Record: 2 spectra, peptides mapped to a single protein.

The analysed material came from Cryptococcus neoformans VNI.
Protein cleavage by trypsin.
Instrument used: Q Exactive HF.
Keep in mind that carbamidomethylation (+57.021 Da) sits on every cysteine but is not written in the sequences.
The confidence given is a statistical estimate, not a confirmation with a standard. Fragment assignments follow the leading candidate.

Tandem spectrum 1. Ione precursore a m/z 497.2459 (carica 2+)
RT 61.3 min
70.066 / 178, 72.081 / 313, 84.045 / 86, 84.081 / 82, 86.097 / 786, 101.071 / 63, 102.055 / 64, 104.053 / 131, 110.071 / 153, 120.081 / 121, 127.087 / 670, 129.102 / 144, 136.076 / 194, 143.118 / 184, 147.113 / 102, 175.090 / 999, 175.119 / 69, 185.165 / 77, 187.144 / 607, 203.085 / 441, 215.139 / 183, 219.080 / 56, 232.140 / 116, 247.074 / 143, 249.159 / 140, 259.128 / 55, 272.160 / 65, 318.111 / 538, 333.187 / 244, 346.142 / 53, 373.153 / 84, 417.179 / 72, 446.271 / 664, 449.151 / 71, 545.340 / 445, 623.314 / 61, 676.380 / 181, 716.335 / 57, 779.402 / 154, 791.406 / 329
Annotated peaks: 175.119: y1; 232.140: y2; 333.187: y3; 446.271: y4; 545.340: y5; 676.380: y6; 791.406: y7; 203.085: b2; 318.111: b3; 449.151: b4; 175.090: a2; 187.144: internal-LT-CO; 215.139: internal-LT; 219.080: internal-MD-CO; 247.074: internal-MD; 272.160: internal-LTG; 346.142: internal-DMV; 72.081: imm V; 86.097: imm L/I; 104.053: imm M
Proposed peptide: AMDMVLTGR, 99%

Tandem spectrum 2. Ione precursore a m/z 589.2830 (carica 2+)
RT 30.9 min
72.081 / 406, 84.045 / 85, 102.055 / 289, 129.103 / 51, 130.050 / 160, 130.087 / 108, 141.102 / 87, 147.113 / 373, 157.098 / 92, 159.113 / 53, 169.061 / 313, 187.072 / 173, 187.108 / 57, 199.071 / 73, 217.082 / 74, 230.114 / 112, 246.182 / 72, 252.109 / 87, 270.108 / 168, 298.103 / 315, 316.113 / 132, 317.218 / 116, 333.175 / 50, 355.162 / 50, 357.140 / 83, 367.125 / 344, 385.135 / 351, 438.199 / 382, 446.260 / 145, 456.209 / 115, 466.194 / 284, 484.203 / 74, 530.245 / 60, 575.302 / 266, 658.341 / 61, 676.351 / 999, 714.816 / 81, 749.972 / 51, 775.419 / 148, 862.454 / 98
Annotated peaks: 147.113: y1; 246.182: y2; 317.218: y3; 446.260: y4; 575.302: y5; 676.351: y6; 775.419: y7; 862.454: y8; 187.072: b2; 316.113: b3; 129.103: y1-H2O; 130.087: y1-NH3; 658.341: y6-H2O; 169.061: b2-H2O; 298.103: b3-H2O; 385.135: b4-H2O; 484.203: b5-H2O; 102.055: a1; 159.113: internal-SV-CO; 187.108: internal-SV; 199.071: internal-ES-H2O; 217.082: internal-ES; 72.081: imm V; 84.045: imm E-H2O
Proposed peptide: EGESVTEEAVK, 99%

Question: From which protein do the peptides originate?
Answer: Probable enoyl-CoA hydratase, mitochondrial (CNAG_04531, J9VZQ9).

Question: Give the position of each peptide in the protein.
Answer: AMDMVLTGR (180-188), EGESVTEEAVK (207-217).

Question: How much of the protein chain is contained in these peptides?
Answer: 20 of 283 residues, which is 7%.